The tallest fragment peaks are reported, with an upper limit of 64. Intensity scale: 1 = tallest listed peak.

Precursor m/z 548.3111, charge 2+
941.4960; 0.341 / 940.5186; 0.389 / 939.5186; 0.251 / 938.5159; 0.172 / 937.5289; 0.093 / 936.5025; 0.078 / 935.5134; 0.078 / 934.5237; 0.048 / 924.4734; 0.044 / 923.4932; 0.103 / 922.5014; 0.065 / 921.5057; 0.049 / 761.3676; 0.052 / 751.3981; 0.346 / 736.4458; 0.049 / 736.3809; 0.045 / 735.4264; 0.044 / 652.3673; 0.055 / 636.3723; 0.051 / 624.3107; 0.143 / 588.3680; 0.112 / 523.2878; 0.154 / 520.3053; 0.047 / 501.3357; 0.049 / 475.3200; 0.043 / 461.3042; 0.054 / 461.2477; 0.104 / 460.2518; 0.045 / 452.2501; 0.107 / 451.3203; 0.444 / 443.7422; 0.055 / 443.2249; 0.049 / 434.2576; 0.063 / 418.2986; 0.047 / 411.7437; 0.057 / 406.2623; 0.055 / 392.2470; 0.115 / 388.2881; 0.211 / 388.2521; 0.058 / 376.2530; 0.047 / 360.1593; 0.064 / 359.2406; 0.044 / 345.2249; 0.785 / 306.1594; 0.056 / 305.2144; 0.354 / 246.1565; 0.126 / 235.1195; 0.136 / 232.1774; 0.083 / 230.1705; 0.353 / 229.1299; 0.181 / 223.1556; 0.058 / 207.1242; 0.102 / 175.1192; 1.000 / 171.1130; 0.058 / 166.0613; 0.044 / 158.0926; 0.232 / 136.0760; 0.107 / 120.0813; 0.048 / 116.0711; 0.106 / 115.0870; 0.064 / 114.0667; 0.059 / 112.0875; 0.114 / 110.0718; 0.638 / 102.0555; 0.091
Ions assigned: 175.1192 -> y1 +R | 246.1565 -> y2 +A | 345.2249 -> y3 +V | 460.2518 -> y4 +D | 392.2470 -> b1 +(+304.21)-S | 523.2878 -> b2 +M | 636.3723 -> b3 +I | 751.3981 -> b4 +D | 921.5057 -> b6 +VA | 158.0926 -> y1-NH3 | 229.1299 -> y2-NH3 | 443.2249 -> y4-NH3 | 360.1593 -> internal MID | 112.0875 -> R-NH3 immonium | 305.2144 -> whole tag
Sequence: (+304.21)-SMIDVAR (prob. 95%)
Precursor mass error: -0.2 ppm
Residues the ladder does not order: none
Further peaks fit a co-eluting peptide: (+304.21)-M(+15.99)LSPHILGEEHYNTAR [z=4] - 461.2477 -> y4 | 624.3107 -> y5 | 652.3673 -> b3 | 761.3676 -> y6

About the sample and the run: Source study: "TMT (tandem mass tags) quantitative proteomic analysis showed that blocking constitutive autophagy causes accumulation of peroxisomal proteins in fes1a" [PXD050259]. Taxon: Arabidopsis thaliana. Recorded for this sample: material: seedlings; medium: MS solid medium. The proteins had been digested by trypsin. Recorded with HCD fragmentation (instrument: Q Exactive HF).